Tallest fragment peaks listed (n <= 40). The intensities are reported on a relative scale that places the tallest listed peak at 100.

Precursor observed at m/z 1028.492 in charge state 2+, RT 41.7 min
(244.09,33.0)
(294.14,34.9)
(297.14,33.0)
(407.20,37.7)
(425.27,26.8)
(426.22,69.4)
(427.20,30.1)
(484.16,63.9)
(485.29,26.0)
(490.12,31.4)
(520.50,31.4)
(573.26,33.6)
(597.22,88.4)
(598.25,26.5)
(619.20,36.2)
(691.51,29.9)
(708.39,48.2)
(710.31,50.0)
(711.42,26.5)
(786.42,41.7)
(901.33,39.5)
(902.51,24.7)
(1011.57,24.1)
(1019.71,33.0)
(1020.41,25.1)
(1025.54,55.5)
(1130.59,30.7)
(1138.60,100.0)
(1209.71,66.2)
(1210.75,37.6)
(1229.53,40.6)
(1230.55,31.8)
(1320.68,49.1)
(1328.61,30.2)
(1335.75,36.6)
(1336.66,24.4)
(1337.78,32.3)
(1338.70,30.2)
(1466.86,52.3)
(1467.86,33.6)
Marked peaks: 294.14 y2+ +FK, 407.20 y3+ +I, 520.50 y4+ +I, 708.39 y6+ +GM, 1025.54 y9+ +SDD, 1138.60 y10+ +L, 1209.71 y11+ +A, 1337.78 y12+ +Q, 1466.86 y13+ +E, 297.14 b3-NH3+, 425.27 b4-H2O+, 426.22 b4-NH3+, 573.26 b5-NH3+, 901.33 b8-NH3+, 691.51 y6-NH3+ or a6+, 1019.71 precursor-H2O++, 1020.41 precursor-NH3++, 902.51 b8-NH3+ isotope, 1210.75 y11+ isotope, 1338.70 y12+ isotope, 1467.86 y13+ isotope
Call: QANEFEQALSDDGMIIFK [0.99]
PTMs: none
Intensity explained: 55%
Backbone bonds with an ion: 9 of 17
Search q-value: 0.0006
Neutral mass: 2054.969 Da
Residues whose order the peaks leave open: Q1-F5, S10-D12, G13-M14, F17-K18

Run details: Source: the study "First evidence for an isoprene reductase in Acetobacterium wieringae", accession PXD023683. Sample conditions: organism: enrichment culture (Acetobacterium wieringae and Comamonas sp.); material: cells; medium: H2/bicarbonate minimal medium; treatment: no isoprene; time: 10 days. The peptides come from proteins digested with trypsin. The mass spectrometer used was Orbitrap Fusion Lumos, with HCD as the fragmentation method. Fragment masses are of low resolution, good to about 0.5 m/z.